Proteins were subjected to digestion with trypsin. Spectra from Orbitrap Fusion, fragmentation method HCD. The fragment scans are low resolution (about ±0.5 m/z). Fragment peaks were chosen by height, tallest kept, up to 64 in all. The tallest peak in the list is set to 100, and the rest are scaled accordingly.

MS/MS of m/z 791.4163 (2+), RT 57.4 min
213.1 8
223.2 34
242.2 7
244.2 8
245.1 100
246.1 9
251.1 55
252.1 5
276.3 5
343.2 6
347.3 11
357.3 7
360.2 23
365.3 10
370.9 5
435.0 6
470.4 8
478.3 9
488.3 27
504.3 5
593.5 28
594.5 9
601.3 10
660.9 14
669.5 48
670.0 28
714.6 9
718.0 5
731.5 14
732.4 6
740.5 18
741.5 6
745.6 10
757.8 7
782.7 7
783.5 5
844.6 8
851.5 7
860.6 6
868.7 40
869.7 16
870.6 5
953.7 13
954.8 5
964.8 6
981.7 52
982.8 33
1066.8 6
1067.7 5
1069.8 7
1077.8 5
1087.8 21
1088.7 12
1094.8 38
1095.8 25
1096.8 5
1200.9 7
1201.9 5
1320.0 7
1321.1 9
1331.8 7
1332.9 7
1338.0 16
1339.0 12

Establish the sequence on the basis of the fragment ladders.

Precursor record: m/z 791.4163 | charge 2+ | neutral mass 1580.818 Da.

Beginning at water plus a proton (19.018), read the y ions from the C-terminus:
y2 245.1: +226.1 = a mass that would fit E + P, or L/I + L/I
y3 360.2: +115.1 = D
y4 488.3: +128.1 = K/Q
y5 601.3: +113.0 = L/I
y6 714.6: +113.3 = L/I
y ion 1331.8: +617.2 = a gap that this step does not resolve
Last y ion to MH+: 250.0 = a mass that would fit C + F, or C + M(+15.99), or H + L/I, or S + Y

Take a proton (1.007) as the start and read the b series from the N-terminus:
b2 251.1: +250.1 = a mass that would fit C + F, or C + M(+15.99), or H + L/I, or S + Y
b3 365.3: +114.2 = N
b4 478.3: +113.0 = L/I
b5 593.5: +115.2 = D
b6 740.5: +147.0 = F
b7 868.7: +128.2 = K/Q
b8 981.7: +113.0 = L/I
b9 1094.8: +113.1 = L/I
b11 1338.0: +243.2 = a mass that would fit D + K/Q, or E + N, or G + W, or R + S
Difference between MH+ less water and the last b ion: 225.8 = a mass that would fit E + P, or L/I + L/I

Combined: [250.1]NLDF(K/Q)LL(K/Q)D[226.1]. These steps give only the mass of each gap. I and L are not distinguished.

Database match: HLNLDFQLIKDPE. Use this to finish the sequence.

250.1 = HL (calculated 250.143)
226.1 = PE (calculated 226.095)
Total: 1580.820 Da calculated, 1580.818 Da from the precursor.

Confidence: very strong
Explained peaks:
y2	245.1
b2	251.1
b8	981.7
b11++	669.5
b7	868.7
b9	1094.8
a2	223.2
b8 isotope	982.8
b5	593.5
y4	488.3
b9 isotope	1095.8
y3	360.2
y9-NH3	1087.8
b6	740.5
b7 isotope	869.7
b11	1338.0
a8	953.7
y9-NH3 isotope	1088.7
b11 isotope	1339.0
b3-H2O	347.3
b3	365.3
y5	601.3
b4	478.3
y6	714.6
b5 isotope	594.5
y4-H2O	470.4
b11-H2O	1320.0
y10-NH3	1200.9
b7-NH3	851.5
precursor-H2O++	782.7
y11	1331.8
b8-NH3	964.8
a9	1066.8
b6 isotope	741.5
y10-NH3 isotope	1201.9
b9-NH3	1077.8